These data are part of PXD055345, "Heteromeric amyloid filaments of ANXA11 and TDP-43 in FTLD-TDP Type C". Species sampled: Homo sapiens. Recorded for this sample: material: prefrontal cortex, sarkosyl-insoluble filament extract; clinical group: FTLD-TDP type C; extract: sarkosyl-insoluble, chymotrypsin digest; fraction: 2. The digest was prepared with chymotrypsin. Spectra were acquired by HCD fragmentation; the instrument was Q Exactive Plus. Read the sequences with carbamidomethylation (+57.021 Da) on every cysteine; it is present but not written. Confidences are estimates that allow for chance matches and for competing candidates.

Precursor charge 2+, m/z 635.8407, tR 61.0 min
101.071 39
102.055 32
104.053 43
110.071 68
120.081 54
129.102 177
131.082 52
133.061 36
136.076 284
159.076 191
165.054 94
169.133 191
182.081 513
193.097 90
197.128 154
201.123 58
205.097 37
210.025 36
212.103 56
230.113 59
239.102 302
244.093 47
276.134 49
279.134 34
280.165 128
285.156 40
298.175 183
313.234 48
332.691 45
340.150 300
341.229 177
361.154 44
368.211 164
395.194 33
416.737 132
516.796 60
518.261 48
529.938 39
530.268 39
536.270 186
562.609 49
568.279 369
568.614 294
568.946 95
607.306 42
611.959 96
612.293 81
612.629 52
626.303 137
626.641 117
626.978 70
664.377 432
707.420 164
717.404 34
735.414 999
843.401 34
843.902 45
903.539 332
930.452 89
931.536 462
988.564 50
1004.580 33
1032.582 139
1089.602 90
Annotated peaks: y1 +Y (182.081) | y2 +G (239.102) | y3 +T (340.150) | y5 +PV (536.270) | y6 +A (607.306) | y9 +PPE (930.452) | b3 +RIA (341.229) | b6 +PPE (664.377) | b6++ (332.691) | b7 +A (735.414) | b7++ (368.211) | b8++ +P (416.737) | b9 +V (931.536) | b10 +T (1032.582) | b10++ (516.796) | b11 +G (1089.602) | y5-H2O (518.261) | b7-H2O (717.404) | a3 (313.234) | a7 (707.420) | a9 (903.539) | internal TG-CO (131.082) | internal TG (159.076) | internal PV-CO (169.133) | internal PV (197.128) | internal VT (201.123) | internal PVT-H2O (280.165) | internal PVT (298.175) | internal APPE (395.194) | Imm-E (102.055) | Imm-Y (136.076)
Peptide candidates:
* RIAPPEAPVTGY | very high
Modifications: none | Monoisotopic mass: 1269.6717 Da | Error: -3.8 ppm | Bonds covered: 7 of 11 | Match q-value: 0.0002 | Species: Homo sapiens | Precursor neutral mass: 1269.667 Da | Stretches of unproven order: R1-A3, P4-E6